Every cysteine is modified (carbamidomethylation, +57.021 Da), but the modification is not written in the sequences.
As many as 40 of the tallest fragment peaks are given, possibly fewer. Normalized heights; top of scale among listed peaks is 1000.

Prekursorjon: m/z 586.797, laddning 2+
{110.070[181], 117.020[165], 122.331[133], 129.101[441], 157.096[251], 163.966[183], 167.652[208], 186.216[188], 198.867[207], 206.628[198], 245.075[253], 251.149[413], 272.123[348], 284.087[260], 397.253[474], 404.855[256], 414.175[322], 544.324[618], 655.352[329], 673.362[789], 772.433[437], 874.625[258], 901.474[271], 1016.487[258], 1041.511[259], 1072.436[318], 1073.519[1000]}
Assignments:
ion	m/z
y3	397.253
y4	544.324
y5	673.362
y6	772.433
y7	901.474
y8	1016.487
y9	1073.519
b2	157.096
b3	272.123
y5-H2O	655.352
a2	129.101
internal DE	245.075
internal HL	251.149
internal EFH	414.175
H immonium	110.070
Match: VGDEVEFHLK, 99%
Mods: none | Elemental formula: C53H81N13O17 | Monoisotopic mass: 1171.5873 Da | From protein: Copper-containing nitrite reductase (Fjoh_2418, A5FH74) | Species: Flavobacterium johnsoniae | Precursor neutral mass: 1171.579 Da

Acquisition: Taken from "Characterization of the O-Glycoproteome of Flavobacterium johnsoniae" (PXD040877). Organism: Flavobacterium johnsoniae UW101. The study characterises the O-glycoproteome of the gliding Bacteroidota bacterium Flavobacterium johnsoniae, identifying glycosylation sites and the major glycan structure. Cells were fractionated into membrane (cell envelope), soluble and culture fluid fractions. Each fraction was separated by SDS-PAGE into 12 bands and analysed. Sample conditions: strain: UW101; material: soluble fraction; extract: SDS-PAGE gel bands, trypsin digest. Proteolytic enzyme: trypsin. Acquisition was done on Orbitrap Fusion Lumos.